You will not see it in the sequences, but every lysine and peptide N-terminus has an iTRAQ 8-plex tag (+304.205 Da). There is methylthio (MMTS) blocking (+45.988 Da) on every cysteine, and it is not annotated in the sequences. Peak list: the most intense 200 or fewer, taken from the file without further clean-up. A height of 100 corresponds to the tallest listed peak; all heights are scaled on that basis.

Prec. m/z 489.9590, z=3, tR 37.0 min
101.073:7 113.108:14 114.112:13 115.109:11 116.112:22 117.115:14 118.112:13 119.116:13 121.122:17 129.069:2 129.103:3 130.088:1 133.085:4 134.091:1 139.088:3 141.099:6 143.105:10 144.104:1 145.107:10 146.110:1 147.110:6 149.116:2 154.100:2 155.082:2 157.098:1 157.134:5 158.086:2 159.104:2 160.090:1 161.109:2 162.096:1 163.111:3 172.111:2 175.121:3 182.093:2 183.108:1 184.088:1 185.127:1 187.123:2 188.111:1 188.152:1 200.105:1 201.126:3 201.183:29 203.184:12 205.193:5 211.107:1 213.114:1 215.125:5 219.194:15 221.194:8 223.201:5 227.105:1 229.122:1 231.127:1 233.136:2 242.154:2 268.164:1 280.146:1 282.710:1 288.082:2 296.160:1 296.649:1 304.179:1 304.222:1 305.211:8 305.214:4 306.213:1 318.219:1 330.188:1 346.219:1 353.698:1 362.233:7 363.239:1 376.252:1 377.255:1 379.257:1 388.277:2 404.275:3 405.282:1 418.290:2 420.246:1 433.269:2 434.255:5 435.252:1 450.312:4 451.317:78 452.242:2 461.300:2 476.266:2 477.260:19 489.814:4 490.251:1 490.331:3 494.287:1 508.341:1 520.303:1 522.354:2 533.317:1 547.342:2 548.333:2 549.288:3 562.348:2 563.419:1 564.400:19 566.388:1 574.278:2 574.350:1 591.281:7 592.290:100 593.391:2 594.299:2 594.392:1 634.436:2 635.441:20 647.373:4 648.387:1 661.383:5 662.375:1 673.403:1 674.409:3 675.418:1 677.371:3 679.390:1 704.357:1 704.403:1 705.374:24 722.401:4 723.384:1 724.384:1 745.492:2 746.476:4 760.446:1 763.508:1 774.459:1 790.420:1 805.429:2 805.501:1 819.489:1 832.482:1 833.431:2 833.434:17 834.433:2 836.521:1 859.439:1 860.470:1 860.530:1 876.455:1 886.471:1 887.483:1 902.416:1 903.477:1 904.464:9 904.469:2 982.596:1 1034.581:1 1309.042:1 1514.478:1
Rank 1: GDDLQAIK
Posterior probability: 99%
Modifications: only the fixed ones
Share of listed intensity explained: 57%
Cleavages seen: 7 of 7
Order not shown by the fragments: none
What each peak is:
101.07: Imm-Q
113.11: tag reporter
114.11: tag reporter
115.11: tag reporter
116.11: tag reporter
117.12: tag reporter
118.11: tag reporter
119.12: tag reporter
121.12: tag reporter
157.13: internal AI-CO
185.13: internal AI
282.71: y2(2+)
305.21: whole tag
318.22: y3(2+)
362.23: b1
363.24: b1 M+1
451.32: y1
477.26: b2
564.40: y2
574.28: b3-H2O
592.29: b3
635.44: y3
705.37: b4
745.49: y4-H2O
746.48: y4-NH3
763.51: y4
833.43: b5
886.47: b6-H2O
904.47: b6

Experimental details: Sample from Homo sapiens. Proteolytic enzyme: trypsin. Run on TripleTOF 5600.